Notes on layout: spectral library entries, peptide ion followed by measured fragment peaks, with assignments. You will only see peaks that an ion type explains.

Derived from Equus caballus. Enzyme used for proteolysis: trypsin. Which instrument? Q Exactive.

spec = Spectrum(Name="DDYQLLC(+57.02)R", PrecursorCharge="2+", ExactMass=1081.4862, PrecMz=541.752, ms2=[
    (101.072, 7.0, "immonium Q"),
    (112.088, 2.2, "immonium R-NH3"),
    (133.043, 4.2, "immonium C(cam)"),
    (136.076, 100.0, "immonium Y"),
    (158.093, 2.9, "y1-NH3"),
    (175.119, 17.3, "y1"),
    (199.181, 2.0, "LL-CO internal"),
    (203.067, 6.6, "a2"),
    (227.176, 1.1, "LL internal"),
    (231.061, 8.6, "b2"),
    (274.123, 1.9, "LC(+57.02) internal"),
    (292.130, 8.6, "YQ internal"),
    (318.124, 10.8, "y2-NH3"),
    (335.150, 12.6, "y2"),
    (394.125, 2.7, "b3"),
    (431.207, 2.2, "y3-NH3"),
    (448.235, 19.5, "y3"),
    (561.319, 30.7, "y4"),
    (672.351, 12.3, "y5-NH3"),
    (689.377, 14.0, "y5"),
    (852.442, 5.6, "y6")
])
ID confidence: 0.99

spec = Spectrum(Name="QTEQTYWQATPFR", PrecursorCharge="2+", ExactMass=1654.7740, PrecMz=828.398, ms2=[
    (101.072, 20.9, "a1"),
    (102.056, 37.7, "immonium E"),
    (120.081, 12.4, "immonium F"),
    (136.076, 22.5, "immonium Y"),
    (158.093, 4.1, "y1-NH3"),
    (159.092, 25.7, "immonium W"),
    (175.119, 45.9, "y1"),
    (212.103, 37.9, "b2-H2O"),
    (213.087, 31.9, "b2-NH3"),
    (217.134, 8.8, "PF-CO internal"),
    (230.114, 7.6, "b2"),
    (240.098, 23.7, "EQ-H2O internal"),
    (245.129, 8.1, "PF internal"),
    (258.109, 13.7, "EQ internal"),
    (305.161, 5.6, "y2-NH3"),
    (315.146, 8.9, "WQ internal"),
    (322.156, 4.5, "YW-CO internal"),
    (341.146, 14.0, "b3-H2O"),
    (342.130, 21.8, "b3-NH3"),
    (350.150, 5.4, "YW internal"),
    (359.157, 14.9, "b3"),
    (402.214, 36.8, "y3-NH3"),
    (419.241, 100.0, "y3"),
    (470.189, 15.8, "b4-NH3"),
    (520.289, 44.2, "y4"),
    (571.237, 31.6, "b5-NH3"),
    (573.315, 4.2, "y5-H2O"),
    (591.326, 43.8, "y5"),
    (701.374, 4.6, "y6-H2O"),
    (702.358, 9.1, "y6-NH3"),
    (719.385, 54.0, "y6"),
    (888.442, 5.3, "y7-NH3"),
    (905.464, 92.6, "y7"),
    (920.381, 8.4, "b7-NH3"),
    (1068.529, 43.4, "y8"),
    (1169.576, 26.5, "y9")
])
ID confidence: 0.99

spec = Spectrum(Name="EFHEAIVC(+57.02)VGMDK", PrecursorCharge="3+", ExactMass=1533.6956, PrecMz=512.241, ms2=[
    (102.056, 14.1, "a1"),
    (104.054, 15.6, "immonium M"),
    (110.072, 67.4, "immonium H"),
    (120.081, 19.8, "immonium F"),
    (129.103, 62.6, "y1-H2O"),
    (130.087, 32.7, "y1-NH3"),
    (133.043, 73.4, "immonium C(cam)"),
    (147.113, 53.3, "y1"),
    (157.097, 6.0, "VG internal"),
    (161.075, 14.3, "GM-CO internal"),
    (189.070, 12.0, "GM internal"),
    (232.112, 60.9, "VC(+57.02)-CO internal"),
    (244.130, 15.8, "y2-H2O"),
    (245.113, 10.2, "y2-NH3"),
    (247.075, 5.2, "MD internal"),
    (249.098, 5.6, "HE-H2O internal"),
    (260.107, 32.2, "VC(+57.02) internal"),
    (262.140, 82.9, "y2"),
    (267.109, 20.0, "HE internal"),
    (285.135, 10.7, "FH internal"),
    (304.097, 5.3, "GMD internal"),
    (317.128, 44.9, "C(+57.02)VG internal"),
    (320.137, 15.4, "HEA-H2O internal"),
    (338.147, 14.5, "HEA internal"),
    (393.181, 18.2, "y3"),
    (396.167, 33.3, "b3-H2O"),
    (403.166, 8.8, "VGMD internal"),
    (414.178, 40.7, "b3"),
    (450.202, 100.0, "y4"),
    (451.231, 6.8, "HEAI internal"),
    (485.217, 7.7, "FHEA internal"),
    (515.226, 7.1, "a4"),
    (525.210, 42.9, "b4-H2O"),
    (543.221, 41.6, "b4"),
    (549.271, 45.4, "y5"),
    (586.263, 15.1, "a5"),
    (596.248, 51.5, "b5-H2O"),
    (614.258, 86.4, "b5"),
    (699.347, 10.7, "a6"),
    (709.297, 39.5, "y6"),
    (727.341, 42.7, "b6"),
    (808.369, 8.0, "y7"),
    (826.410, 6.6, "b7")
])
ID confidence: 0.98